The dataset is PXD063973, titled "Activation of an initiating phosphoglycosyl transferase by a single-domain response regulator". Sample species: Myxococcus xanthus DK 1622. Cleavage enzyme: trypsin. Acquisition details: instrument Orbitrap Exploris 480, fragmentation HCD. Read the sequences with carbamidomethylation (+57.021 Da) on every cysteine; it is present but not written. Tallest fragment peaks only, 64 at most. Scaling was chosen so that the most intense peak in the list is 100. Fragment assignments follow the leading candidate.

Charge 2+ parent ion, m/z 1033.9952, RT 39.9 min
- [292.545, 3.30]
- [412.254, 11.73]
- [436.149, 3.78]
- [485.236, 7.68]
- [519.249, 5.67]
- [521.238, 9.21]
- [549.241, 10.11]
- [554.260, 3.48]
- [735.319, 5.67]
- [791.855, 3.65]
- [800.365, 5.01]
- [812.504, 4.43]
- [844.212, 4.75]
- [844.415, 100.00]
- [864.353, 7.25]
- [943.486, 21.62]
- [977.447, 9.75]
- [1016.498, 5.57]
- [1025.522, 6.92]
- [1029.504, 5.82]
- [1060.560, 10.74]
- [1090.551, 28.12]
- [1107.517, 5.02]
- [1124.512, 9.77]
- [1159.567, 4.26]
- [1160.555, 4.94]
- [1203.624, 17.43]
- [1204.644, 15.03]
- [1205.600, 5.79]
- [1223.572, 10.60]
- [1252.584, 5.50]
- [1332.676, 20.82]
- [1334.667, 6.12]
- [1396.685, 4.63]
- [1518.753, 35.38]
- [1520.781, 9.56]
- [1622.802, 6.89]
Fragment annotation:
436.149  b5
485.236  b6-CH4SO
519.249  y5
521.238  a6
549.241  b6
735.319  b7
844.415  y8
864.353  b8
943.486  y9
977.447  b9
1090.551  y10
1124.512  b10
1203.624  y11
1223.572  b11
1332.676  y12
1518.753  y13
ID: M[Oxidation]GSSGIWELFVPEVGEGTR (probable)
Chemical formula: C91H139N23O30S
Error: -1.0 ppm
Share of listed intensity explained: 69%
Residues the ladder does not order: M1-G5, P12-V14, G15-R19